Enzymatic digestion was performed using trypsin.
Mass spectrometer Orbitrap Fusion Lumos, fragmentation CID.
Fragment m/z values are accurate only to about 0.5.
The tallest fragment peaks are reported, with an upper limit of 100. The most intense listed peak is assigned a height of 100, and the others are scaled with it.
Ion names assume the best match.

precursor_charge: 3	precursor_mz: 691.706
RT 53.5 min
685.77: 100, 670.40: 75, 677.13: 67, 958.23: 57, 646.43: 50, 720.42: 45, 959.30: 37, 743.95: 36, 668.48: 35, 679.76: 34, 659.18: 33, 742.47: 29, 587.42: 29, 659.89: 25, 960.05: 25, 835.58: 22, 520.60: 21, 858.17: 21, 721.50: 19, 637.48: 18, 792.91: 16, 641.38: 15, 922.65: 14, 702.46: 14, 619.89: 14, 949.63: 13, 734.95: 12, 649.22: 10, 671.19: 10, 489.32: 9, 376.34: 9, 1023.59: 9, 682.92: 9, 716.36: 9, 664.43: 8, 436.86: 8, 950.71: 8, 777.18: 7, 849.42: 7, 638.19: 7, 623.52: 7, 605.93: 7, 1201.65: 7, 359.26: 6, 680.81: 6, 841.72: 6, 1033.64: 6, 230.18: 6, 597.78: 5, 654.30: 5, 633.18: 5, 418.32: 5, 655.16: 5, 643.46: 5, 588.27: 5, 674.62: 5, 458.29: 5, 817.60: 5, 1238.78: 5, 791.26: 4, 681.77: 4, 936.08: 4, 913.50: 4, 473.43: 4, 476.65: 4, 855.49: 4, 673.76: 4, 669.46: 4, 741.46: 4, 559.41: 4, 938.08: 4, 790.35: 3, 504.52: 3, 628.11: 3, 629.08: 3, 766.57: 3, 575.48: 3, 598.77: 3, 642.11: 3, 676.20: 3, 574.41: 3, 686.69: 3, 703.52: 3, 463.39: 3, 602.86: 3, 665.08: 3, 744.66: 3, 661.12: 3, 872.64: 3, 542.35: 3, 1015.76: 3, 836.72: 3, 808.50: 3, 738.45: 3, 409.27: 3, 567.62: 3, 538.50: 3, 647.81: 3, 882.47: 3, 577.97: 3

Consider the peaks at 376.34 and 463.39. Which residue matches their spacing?
The spacing of 87.05 matches serine (S), whose residue mass is 87.03.

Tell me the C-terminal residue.
The residue is lysine (K).

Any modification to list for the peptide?
Yes, list a TMT 6/10/11-plex tag on the N-terminus, dioxidation on W11 and a TMT 6/10/11-plex tag on K14.

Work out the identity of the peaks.
376.34  y(1) +K[TMT6plex]
463.39  y(2) +S
520.60  y(3) +G
738.45  y(4) +W[Dioxidation]
835.58  y(5) +P
1033.64  y(7) +PT
1201.65  y(9) +PA
679.76  y(10)++ +R
743.95  y(11)++ +E
808.50  y(12)++ +E
858.17  y(13)++ +V
458.29  b(2) +[TMT6plex]-EV
587.42  b(3) +E
716.36  b(4) +E
872.64  b(5) +R
1238.78  b(9)
619.89  b(9)++
668.48  b(10)++ +P
734.95  y(11)-H2O++
1023.59  b(7)-NH3
559.41  a(3)
685.77  precursor-H2O+++
588.27  b(3) M+1
836.72  y(5) M+1

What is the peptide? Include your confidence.
[TMT6plex]-EVEERPAPTPW[Dioxidation]GSK[TMT6plex]
Reliability: 90%

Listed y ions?
y1, y2, y3, y4, y5, y7, y9, y10, y11, y12 and y13.